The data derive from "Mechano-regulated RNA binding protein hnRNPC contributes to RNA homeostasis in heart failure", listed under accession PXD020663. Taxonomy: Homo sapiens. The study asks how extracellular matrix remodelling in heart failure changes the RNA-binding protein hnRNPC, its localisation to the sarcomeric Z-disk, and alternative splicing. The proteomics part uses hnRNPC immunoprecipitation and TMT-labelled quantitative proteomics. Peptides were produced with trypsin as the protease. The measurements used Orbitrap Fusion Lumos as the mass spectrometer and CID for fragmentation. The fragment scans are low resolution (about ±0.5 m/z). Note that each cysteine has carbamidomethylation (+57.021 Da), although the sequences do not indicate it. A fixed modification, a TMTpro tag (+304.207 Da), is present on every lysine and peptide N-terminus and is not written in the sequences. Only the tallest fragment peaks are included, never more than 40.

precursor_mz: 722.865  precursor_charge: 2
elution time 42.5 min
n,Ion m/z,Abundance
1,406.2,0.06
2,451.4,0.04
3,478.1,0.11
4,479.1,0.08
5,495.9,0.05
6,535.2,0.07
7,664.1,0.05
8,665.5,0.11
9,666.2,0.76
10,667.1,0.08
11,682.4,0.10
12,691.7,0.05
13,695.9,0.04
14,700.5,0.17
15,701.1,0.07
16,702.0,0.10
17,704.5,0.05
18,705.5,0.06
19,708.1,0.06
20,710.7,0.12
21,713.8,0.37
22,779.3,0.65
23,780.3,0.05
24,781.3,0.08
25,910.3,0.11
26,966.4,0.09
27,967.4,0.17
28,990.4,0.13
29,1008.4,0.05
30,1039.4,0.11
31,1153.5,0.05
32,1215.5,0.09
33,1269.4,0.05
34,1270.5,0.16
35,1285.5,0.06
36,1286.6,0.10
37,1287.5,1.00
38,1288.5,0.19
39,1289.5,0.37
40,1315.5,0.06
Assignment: TEEDAASYVR (confidence 0.99)
Modified residues: only the fixed ones; Theoretical neutral mass: 1443.7166 Da; Share of listed intensity explained: 45%; Cleavages seen: 6 of 9; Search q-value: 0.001; Protein match: cAMP-dependent protein kinase type I-alpha regulatory subunit (PRKAR1A, P10644); Measured neutral mass: 1443.715 Da; Termini: one end was not made by the enzyme
What each peak is:
406.2: b1
535.2: b2
664.1: b3
666.2: y6
667.1: y6 isotope
713.8: parent-H2O(2+)
779.3: b4
780.3: b4 isotope
781.3: y7
910.3: y8
990.4: b7-H2O
1008.4: b7
1039.4: y9
1153.5: b8-H2O
1270.5: b9